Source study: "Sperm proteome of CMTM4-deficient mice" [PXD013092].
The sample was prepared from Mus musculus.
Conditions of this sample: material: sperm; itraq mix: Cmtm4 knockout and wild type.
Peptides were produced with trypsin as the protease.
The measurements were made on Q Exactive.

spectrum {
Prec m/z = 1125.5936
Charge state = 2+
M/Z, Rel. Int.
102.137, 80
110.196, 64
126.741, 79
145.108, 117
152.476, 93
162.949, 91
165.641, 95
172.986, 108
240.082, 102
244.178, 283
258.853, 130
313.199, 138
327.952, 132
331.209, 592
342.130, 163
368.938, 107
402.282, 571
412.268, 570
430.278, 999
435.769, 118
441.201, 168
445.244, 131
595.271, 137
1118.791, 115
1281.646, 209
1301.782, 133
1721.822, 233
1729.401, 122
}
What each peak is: y12 (1281.646); y16 (1721.822); b1 +[iTRAQ4plex]-V (244.178); b2 +S (331.209); b3 +V (430.278); b2-H2O (313.199); b3-H2O (412.268); a3 (402.282); internal PDE (342.130); internal VPDE (441.201); tag ion (145.108)
Peptide: [iTRAQ4plex]-VSVVPDEVATIASEVNSFSR - highly likely, 90%
PTMs: an iTRAQ 4-plex tag on the N-terminus
Elemental formula: C95[13C]3H160N25[15N]O34
Matched intensity: 69%
Neutral mass: 2249.173 Da